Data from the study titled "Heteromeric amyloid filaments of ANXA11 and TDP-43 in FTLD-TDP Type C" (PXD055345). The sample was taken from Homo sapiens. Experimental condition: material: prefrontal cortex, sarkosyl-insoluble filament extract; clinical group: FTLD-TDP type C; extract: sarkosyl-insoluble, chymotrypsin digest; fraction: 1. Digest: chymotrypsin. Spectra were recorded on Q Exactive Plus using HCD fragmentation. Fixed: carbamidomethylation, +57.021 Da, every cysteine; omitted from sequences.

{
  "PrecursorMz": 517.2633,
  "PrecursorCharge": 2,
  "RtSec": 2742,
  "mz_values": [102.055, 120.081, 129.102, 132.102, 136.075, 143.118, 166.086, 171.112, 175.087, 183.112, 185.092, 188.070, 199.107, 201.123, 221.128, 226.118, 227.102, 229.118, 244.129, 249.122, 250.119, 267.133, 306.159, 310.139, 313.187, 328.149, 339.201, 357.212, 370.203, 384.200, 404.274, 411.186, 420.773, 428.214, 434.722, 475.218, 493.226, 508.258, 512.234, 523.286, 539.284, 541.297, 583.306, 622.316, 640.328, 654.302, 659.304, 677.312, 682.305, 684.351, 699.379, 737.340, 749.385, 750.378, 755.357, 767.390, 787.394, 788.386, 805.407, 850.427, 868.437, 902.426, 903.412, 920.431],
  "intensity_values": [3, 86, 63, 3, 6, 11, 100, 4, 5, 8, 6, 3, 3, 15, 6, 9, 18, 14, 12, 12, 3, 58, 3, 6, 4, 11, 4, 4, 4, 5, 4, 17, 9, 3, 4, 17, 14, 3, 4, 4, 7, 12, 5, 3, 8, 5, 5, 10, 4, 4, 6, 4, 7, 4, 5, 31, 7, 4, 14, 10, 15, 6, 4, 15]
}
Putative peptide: LDKPSPETF [0.99]
Error: -0.7 ppm | Matched intensity: 74% | Precursor neutral mass: 1032.512 Da
Matched peaks:
166.086: y1 +F
267.133: y2 +T
493.226: y4 +PE
677.312: y6 +PS
805.407: y7 +K
920.431: y8 +D
229.118: b2 +LD
357.212: b3 +K
541.297: b5 +PS
767.390: b7 +PE
384.200: b7++
868.437: b8 +T
434.722: b8++
249.122: y2-H2O
475.218: y4-H2O
659.304: y6-H2O
787.394: y7-H2O
788.386: y7-NH3
902.426: y8-H2O
903.412: y8-NH3
339.201: b3-H2O
523.286: b5-H2O
749.385: b7-H2O
850.427: b8-H2O
201.123: a2
508.258: p-H2O++
185.092: int(PS)
199.107: int(PE-CO)
227.102: int(PE)
244.129: int(DK)
310.139: int(PET-H2O)
313.187: int(KPS)
328.149: int(PET)
411.186: int(PSPE)
428.214: int(DKPS)
512.234: int(PSPET)
102.055: imm E
120.081: imm F